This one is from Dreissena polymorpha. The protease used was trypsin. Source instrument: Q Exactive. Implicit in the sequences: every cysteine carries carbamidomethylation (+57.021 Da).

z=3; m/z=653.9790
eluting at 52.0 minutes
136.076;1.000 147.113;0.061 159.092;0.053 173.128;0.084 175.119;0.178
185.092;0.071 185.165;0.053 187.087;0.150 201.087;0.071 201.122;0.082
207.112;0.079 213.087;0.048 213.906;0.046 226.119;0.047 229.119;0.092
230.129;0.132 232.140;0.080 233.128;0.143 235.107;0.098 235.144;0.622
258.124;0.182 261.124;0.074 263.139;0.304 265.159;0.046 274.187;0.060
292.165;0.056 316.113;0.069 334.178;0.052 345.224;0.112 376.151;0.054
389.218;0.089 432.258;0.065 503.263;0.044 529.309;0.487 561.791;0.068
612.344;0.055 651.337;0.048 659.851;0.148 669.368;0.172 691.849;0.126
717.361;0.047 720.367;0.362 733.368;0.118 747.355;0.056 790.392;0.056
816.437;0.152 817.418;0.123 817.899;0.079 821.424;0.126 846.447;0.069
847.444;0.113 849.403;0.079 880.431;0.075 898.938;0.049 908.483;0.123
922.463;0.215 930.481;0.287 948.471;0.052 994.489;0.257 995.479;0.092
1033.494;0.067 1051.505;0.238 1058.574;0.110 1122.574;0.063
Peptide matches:
#1 VYAEDPYKNFGM(+15.99)PSIGR 99%
Modified residues: oxidation on M12; Precursor mass error: -2.3 ppm; Bond coverage: 12 of 16; From protein: Propionyl-CoA carboxylase alpha chain, mitochondrial (DPMN_138067, A0A9D4JEA1); Protein positions: 371-387
Fragment annotation:
136.08: imm. Y
173.13: internal SI-CO
175.12: y1+
185.09: internal PS
201.09: internal AE
201.12: internal SI
207.11: internal YA-CO
213.09: internal DP
232.14: y2+
233.13: internal PY-CO
235.11: internal YA
235.14: a2+
261.12: internal PY
263.14: b2+
265.16: y5++
292.17: internal YK
316.11: internal AED
334.18: b3+
345.22: y3+
376.15: internal DPY
389.22: internal PYK
432.26: y4+
503.26: internal PYKN
529.31: y5+
561.79: y10++
612.34: y6-CH4SO+
659.85: y12-CH4SO++
669.37: y7-CH4SO+
691.85: y12++
733.37: y7+
816.44: y8-CH4SO+
849.40: y15++
880.43: y8+
930.48: y9-CH4SO+
994.49: y9+
1058.57: y10-CH4SO+
1122.57: y10+